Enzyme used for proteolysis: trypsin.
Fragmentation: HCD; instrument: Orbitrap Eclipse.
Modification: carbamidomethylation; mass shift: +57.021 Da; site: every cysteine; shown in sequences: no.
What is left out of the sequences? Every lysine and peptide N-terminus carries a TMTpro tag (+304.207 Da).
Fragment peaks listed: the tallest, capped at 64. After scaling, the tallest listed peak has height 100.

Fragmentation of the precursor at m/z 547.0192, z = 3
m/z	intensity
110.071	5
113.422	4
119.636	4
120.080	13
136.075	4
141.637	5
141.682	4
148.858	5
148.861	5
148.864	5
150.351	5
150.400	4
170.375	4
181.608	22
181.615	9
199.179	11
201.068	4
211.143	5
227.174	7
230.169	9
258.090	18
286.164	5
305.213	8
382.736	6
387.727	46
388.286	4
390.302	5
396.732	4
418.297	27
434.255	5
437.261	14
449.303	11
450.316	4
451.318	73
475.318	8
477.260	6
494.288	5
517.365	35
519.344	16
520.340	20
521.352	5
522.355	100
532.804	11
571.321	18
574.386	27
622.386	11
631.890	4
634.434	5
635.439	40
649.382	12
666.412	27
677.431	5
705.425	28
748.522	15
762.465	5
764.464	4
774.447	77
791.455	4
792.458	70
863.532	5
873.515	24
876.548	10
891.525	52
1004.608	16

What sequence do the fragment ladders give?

With a charge of 3+, the precursor at m/z 547.0192 amounts to 1638.036 Da as a neutral molecule.

y series, reading in from the C-terminus, initial value water plus a proton (19.018):
y1 451.318: +432.300 = K(+304.21)
y2 522.355: +71.037 = A
y3 635.439: +113.084 = L/I
y4 748.522: +113.083 = L/I
Subtract the last y ion from the whole peptide (MH+): 890.52 = residues not identified by this step

Series: b; read from: N-terminus; start: a proton (1.007):
b1 418.297: +417.290 = L/I with the terminal +304.21
b2 517.365: +99.068 = V
b3 574.386: +57.021 = G
b4 705.425: +131.039 = M
b5 792.458: +87.033 = S
b6 891.525: +99.067 = V
b7 1004.608: +113.083 = L/I
What remains between the final b ion and the whole peptide (MH+, less water)? 616.42 = residues not identified by this step

Answer: the peptide is LVGMSVLLAK, with calculated mass 1638.040 Da. The ladders do not distinguish L from I.

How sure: 99%
Labelled peaks: {"y1": 451.318, "y2": 522.355, "y3": 635.439, "y4": 748.522, "b1": 418.297, "b2": 517.365, "b3": 574.386, "b4": 705.425, "b5": 792.458, "b6": 891.525, "b7": 1004.608, "b5-H2O": 774.447, "b6-H2O": 873.515, "a1": 390.302, "a4": 677.431, "a5": 764.464, "a6": 863.532, "int(LL-CO)": 199.179, "int(LL)": 227.174, "whole tag": 305.213}